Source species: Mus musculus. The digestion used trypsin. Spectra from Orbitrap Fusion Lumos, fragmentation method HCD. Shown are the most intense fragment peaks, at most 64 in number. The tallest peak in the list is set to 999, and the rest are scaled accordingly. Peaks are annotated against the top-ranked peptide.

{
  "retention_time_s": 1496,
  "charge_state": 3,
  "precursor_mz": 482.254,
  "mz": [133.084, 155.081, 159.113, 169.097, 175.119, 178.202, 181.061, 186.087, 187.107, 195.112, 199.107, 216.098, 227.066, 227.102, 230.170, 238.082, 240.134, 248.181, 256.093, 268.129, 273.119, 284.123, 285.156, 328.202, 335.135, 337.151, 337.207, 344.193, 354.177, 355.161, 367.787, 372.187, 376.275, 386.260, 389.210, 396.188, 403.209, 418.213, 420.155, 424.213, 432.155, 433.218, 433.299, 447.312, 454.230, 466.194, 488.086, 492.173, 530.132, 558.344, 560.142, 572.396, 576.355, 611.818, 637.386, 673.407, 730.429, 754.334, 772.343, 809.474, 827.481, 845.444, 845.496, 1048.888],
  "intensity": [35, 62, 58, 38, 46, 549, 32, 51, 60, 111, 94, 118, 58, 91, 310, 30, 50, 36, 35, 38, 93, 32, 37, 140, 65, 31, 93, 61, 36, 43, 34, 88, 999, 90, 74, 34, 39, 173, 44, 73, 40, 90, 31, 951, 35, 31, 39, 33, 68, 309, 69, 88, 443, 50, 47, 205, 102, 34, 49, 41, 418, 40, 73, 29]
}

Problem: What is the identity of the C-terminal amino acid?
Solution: Lysine, K.

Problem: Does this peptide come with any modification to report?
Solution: Yes, as follows: a TMT 6/10/11-plex tag on K12.

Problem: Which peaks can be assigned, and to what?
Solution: {"y1": 376.275, "y2": 447.312, "y3": 576.355, "cleaved tag": 230.170, "y3-H2O": 558.344, "y4": 673.407, "y4-H2O(2+)": 328.202, "internal SQ": 216.098, "y5": 730.429, "internal PE-CO": 199.107, "internal SQG": 273.119, "y4(2+)": 337.207, "internal PE": 227.102, "b4": 372.187, "internal GP": 155.081, "a4": 344.193, "b2": 187.107, "a2": 159.113, "internal QG": 186.087, "b8": 772.343, "b4-NH3": 355.161, "b2-H2O": 169.097, "internal QGV": 285.156, "b4-H2O": 354.177, "b5-NH3": 454.230, "b8-H2O": 754.334, "internal GPE": 284.123}

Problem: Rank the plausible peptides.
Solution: VSQGVEDGPEAK[+229.1629]
Posterior probability: 0.99

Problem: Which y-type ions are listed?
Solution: y1, y2, y3, y4 and y5.

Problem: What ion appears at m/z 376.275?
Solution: m/z 376.275 is labelled y1, which refers to the last residue (K), charge 1+.